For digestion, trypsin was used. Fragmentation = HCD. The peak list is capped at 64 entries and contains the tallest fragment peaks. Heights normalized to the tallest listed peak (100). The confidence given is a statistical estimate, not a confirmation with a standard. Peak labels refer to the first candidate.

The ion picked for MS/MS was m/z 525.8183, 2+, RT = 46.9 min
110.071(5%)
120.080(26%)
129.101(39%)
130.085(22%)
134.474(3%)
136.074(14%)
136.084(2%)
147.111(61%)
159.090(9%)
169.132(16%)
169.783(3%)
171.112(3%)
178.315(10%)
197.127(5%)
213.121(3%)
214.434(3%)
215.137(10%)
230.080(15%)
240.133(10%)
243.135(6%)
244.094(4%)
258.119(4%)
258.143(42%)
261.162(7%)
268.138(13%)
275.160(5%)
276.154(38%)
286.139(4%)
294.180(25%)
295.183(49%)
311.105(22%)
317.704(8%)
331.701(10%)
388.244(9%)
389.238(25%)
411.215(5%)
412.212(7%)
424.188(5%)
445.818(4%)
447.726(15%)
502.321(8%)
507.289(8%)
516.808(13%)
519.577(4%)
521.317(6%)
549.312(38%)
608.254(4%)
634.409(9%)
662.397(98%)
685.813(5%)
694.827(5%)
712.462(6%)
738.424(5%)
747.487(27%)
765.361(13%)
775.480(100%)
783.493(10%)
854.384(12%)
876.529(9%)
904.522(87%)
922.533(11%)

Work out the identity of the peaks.
y1-H2O 129.10, y1-NH3 130.09, y1 147.11, int IE-CO 215.14, int IE 243.14, y2-H2O 258.14, b2 268.14, b5++ 275.16, y2 276.15, b6++ 331.70, b7++ 388.24, y3 389.24, y4 502.32, prec-H2O++ 516.81, a5 521.32, b5 549.31, b6 662.40, y6 712.46, a7 747.49, b7 775.48, y7 783.49, a8 876.53, b8 904.52

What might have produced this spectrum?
{"[-17.0265]-QRAPIIIEK": "99%"}